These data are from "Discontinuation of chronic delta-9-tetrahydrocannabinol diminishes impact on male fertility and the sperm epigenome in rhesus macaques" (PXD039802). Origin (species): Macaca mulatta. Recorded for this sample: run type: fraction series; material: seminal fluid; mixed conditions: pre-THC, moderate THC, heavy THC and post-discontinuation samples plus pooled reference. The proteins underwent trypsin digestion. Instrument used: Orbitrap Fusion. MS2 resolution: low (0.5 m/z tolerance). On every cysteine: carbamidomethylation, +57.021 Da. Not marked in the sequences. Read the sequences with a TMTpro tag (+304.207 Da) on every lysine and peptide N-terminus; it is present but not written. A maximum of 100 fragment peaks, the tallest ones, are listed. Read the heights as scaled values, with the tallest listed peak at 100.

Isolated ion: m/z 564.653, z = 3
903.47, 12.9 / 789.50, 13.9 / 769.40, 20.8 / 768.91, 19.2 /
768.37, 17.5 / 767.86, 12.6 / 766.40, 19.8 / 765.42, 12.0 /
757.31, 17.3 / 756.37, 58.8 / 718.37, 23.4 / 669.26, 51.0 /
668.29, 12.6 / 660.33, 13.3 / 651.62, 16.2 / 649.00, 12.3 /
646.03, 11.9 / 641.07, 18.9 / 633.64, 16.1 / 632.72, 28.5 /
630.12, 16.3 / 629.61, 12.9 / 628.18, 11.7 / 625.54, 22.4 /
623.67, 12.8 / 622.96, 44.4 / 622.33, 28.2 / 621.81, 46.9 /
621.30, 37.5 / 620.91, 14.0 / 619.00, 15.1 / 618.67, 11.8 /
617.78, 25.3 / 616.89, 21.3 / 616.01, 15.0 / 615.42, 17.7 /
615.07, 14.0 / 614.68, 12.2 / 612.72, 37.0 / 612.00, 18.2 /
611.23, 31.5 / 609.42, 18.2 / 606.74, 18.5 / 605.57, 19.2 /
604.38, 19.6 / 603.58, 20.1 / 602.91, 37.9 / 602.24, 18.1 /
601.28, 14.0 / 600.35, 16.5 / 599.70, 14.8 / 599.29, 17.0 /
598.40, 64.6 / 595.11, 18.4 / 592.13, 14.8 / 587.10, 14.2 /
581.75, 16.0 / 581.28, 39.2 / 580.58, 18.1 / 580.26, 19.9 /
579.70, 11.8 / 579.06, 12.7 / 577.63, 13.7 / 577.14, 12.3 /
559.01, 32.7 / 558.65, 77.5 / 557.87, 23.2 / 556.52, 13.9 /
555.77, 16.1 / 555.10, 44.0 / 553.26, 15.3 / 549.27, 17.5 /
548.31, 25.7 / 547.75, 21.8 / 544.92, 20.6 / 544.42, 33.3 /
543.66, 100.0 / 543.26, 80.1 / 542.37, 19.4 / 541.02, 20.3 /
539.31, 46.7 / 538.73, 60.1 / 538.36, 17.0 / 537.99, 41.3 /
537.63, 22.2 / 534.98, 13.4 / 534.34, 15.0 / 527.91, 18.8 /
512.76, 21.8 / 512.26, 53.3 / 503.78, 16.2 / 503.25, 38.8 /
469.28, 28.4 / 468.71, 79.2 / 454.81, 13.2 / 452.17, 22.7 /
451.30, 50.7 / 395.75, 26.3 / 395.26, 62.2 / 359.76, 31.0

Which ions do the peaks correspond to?
| m/z | ion |
|---|---|
| 451.30 | y1 |
| 598.40 | y2 |
| 669.26 | y3 |
| 756.37 | y4 |
| 903.47 | y5 |
| 581.28 | b2 |
| 718.37 | b3 |
| 359.76 | b3 2+ |
| 789.50 | b4 |
| 395.26 | b4 2+ |
| 468.71 | b5 2+ |
| 512.26 | b6 2+ |
| 621.81 | b8 2+ |
| 580.26 | y2-H2O |
| 558.65 | precursor-H2O 3+ |
| 599.29 | y2 iso1 |
| 757.31 | y4 iso1 |

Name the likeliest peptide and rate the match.
* LYHAFSAM(+15.99)K (prob. 99%)

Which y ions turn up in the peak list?
y1, y2, y3, y4 and y5.

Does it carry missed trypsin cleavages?
No, none.

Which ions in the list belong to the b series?
b2, b3, b4, b5, b6 and b8.